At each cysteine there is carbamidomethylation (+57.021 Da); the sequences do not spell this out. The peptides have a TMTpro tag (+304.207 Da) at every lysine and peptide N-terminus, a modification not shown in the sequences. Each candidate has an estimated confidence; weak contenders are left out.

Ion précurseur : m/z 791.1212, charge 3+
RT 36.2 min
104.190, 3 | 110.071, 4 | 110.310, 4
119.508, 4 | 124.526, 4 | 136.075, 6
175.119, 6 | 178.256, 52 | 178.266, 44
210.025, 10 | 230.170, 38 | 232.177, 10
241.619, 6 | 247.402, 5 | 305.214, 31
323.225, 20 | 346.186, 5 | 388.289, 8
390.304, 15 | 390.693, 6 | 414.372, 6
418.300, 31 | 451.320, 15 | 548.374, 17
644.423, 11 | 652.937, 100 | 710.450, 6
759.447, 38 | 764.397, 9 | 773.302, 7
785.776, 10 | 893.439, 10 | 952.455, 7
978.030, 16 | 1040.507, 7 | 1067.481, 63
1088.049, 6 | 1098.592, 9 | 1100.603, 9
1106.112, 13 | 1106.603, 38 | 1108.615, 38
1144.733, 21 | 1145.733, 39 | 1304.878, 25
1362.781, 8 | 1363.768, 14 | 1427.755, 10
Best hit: ICMNEDPAKRPK, probability 90%
Mods: only the fixed ones
Calculated monoisotopic mass: 2370.3333 Da
Precursor mass error: +3.6 ppm
Cleavages seen: 5 of 11
Source protein: Scaffold protein ILK (Ilk, O55222)
Location: 427-438
Protein's organism: Mus musculus
Neutral mass: 2370.342 Da
Matched peaks: [(451.320, "y1"), (548.374, "y2"), (1304.878, "y6"), (652.937, "y6++"), (710.450, "y7++"), (418.300, "b1"), (952.455, "b5"), (1067.481, "b6"), (644.423, "y6-NH3++"), (390.304, "a1"), (305.214, "intact tag")]

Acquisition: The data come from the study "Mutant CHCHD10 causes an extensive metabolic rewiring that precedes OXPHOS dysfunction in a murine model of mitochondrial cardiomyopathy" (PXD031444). Organism of origin: Mus musculus. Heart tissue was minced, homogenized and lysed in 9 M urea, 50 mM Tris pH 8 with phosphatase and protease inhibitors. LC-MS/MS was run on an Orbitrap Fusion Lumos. Experimental condition: material: heart. The proteins underwent trypsin digestion. Precursors were fragmented using HCD; instrument: Orbitrap Fusion Lumos.